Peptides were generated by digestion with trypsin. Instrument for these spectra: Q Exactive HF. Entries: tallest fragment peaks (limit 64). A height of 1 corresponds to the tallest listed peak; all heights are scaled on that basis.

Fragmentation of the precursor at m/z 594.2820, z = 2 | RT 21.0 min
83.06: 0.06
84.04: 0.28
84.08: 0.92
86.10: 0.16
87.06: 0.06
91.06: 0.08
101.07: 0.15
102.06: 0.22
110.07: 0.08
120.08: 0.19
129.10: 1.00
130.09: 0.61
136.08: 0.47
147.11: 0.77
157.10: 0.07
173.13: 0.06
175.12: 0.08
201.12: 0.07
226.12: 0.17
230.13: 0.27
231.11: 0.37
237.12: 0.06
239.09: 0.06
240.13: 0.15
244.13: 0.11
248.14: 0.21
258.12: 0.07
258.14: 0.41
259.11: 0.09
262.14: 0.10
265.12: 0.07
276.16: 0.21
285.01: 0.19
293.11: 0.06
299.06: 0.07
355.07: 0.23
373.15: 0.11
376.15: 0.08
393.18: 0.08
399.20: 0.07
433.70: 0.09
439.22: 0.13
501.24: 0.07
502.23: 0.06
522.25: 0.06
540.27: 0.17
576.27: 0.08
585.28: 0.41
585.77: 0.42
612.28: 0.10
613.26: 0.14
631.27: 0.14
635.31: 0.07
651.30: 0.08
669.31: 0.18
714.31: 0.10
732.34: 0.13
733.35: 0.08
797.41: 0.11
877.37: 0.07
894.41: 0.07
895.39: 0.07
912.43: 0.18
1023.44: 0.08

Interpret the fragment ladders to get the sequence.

Precursor m/z = 594.2820, charge = 2+, neutral mass = 1186.549 Da.

Reading from the C-terminal end, the y series starts at water plus a proton (19.018):
y1 147.11: +128.09 = K
y2 276.16: +129.05 = E
y3 439.22: +163.06 = Y
y4 540.27: +101.05 = T
y5 669.31: +129.04 = E
y6 797.41: +128.10 = K
y7 912.43: +115.02 = D
The whole peptide (MH+) lies 275.13 above the last y ion, matching a mass that would fit F + Q, or K + M(+15.99)

These singly charged ions give only part of the sequence: [gap 275.13]DKETYEK.

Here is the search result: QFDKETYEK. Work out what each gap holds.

275.13 Da is QF, whose residues add up to 275.127.
Peptide mass: 1186.551 Da (calculated).

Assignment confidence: very strong, 99%
Matched peaks: 147.11 y1 | 276.16 y2 | 439.22 y3 | 540.27 y4 | 669.31 y5 | 797.41 y6 | 399.20 y6 2+ | 912.43 y7 | 129.10 y1-H2O | 130.09 y1-NH3 | 258.14 y2-H2O | 522.25 y4-H2O | 651.30 y5-H2O | 258.12 b2-H2O | 259.11 b2-NH3 | 373.15 b3-H2O | 501.24 b4-H2O | 502.23 b4-NH3 | 631.27 b5-NH3 | 1023.44 b8-H2O | 101.07 a1 | 248.14 a2 | 585.28 p-H2O 2+ | 585.77 p-NH3 2+ | 237.12 int. TY-CO | 244.13 int. DK | 265.12 int. TY | 293.11 int. YE | 84.04 Imm-E-H2O | 84.08 Imm-K-NH3 | 102.06 Imm-E | 120.08 Imm-F | 136.08 Imm-Y